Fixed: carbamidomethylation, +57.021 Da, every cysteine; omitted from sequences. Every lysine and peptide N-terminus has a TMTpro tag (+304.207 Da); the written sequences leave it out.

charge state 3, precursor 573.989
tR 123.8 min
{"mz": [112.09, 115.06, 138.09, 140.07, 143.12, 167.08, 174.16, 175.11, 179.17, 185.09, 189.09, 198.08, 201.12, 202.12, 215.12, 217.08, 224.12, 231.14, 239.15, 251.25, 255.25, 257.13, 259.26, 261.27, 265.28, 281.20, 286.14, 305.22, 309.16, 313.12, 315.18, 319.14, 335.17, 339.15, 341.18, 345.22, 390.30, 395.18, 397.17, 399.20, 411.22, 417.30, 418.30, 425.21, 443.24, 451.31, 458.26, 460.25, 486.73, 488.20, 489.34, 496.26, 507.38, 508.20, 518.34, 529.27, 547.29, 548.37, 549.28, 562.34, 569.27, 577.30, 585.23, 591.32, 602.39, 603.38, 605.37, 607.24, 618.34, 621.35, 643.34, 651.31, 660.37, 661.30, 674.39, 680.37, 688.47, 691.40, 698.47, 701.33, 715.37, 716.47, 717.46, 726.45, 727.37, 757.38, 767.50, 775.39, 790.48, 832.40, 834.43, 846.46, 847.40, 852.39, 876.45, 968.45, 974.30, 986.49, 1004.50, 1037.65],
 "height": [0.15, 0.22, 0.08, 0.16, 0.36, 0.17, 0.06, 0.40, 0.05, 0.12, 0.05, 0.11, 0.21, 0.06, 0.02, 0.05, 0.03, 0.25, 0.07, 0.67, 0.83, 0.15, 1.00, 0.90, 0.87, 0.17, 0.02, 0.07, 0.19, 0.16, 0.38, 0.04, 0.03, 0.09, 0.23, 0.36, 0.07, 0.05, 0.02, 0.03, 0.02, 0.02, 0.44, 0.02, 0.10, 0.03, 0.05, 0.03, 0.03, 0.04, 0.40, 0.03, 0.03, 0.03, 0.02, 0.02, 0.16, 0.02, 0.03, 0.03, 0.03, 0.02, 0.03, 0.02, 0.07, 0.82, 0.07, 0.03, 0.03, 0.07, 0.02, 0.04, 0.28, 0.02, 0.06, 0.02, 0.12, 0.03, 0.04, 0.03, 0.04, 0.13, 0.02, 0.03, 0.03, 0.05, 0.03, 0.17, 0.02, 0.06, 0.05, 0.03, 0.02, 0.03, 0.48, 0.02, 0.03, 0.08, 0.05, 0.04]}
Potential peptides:
1. IANLQTDLSDGLR: confident, 99%
Mods: only the fixed ones
Elemental formula: C67[13C]7H127N19[15N]2O25
Share of listed intensity explained: 29%
Backbone bonds with an ion: 10 of 12
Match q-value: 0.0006
Neutral mass: 1718.945 Da
Order taken from the database: G11-R13
Peak identities: 112.09 -> imm. R-NH3 | 286.14 -> int. DGL | 305.22 -> cleaved tag | 345.22 -> y3 | 390.30 -> a1 | 418.30 -> b1 | 460.25 -> y4 | 489.34 -> b2 | 529.27 -> y5-H2O | 547.29 -> y5 | 603.38 -> b3 | 643.34 -> y6-NH3 | 660.37 -> y6 | 688.47 -> a4 | 716.47 -> b4 | 757.38 -> y7-H2O | 775.39 -> y7 | 876.45 -> y8 | 986.49 -> y9-H2O | 1004.50 -> y9

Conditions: Sample origin: Cricetulus griseus. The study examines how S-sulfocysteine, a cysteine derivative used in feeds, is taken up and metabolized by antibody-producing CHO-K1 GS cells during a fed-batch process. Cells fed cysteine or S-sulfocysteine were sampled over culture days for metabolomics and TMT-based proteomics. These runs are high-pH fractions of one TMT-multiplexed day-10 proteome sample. Experimental condition: run type: fraction series; strain: CHO-K1 GS; material: cells; extract: tryptic peptides, high pH reversed-phase fraction; fraction: fraction 2. Digest: trypsin. These spectra were measured on timsTOF Pro.